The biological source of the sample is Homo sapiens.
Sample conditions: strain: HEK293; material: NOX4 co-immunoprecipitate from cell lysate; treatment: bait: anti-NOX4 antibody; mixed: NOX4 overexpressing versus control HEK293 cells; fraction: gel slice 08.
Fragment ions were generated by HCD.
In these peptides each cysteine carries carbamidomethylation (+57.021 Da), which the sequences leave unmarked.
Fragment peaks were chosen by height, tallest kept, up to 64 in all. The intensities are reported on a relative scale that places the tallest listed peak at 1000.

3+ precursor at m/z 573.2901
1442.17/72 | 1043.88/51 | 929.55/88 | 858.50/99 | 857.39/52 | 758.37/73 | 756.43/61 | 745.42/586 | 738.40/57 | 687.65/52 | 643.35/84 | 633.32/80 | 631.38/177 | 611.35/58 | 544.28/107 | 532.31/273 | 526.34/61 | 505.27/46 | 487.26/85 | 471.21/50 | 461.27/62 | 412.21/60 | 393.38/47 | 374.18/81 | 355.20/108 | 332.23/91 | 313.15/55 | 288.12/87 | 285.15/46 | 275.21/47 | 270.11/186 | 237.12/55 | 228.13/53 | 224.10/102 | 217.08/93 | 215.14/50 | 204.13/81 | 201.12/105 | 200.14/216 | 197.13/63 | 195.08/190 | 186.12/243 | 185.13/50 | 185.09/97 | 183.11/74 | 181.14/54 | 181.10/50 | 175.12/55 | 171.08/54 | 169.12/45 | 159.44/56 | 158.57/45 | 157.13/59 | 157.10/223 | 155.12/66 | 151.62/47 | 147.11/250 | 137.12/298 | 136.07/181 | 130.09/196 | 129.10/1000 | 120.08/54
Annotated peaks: 147.11 is y1+; 275.21 is y2+; 332.23 is y3+; 461.27 is y4+; 532.31 is y5+; 631.38 is y6+; 745.42 is y7+; 858.50 is y8+; 929.55 is y9+; 487.26 is y14+++; 129.10 is y1-H2O+; 130.09 is y1-NH3+; 288.12 is a3+; 285.15 is int. NVA
Best match: (+42.01)-SEGTRESAINVAEGKK
Probability: 0.90
Modifications: acetylation on the N-terminus | Elemental formula: C70H120N22O28 | Calculated mass: 1716.8642 Da | Share of listed intensity explained: 42% | Protein: Stomatin-like protein 2, mitochondrial (STOML2, Q9UJZ1) | Residues whose order the peaks leave open: S1-E2, G3-S7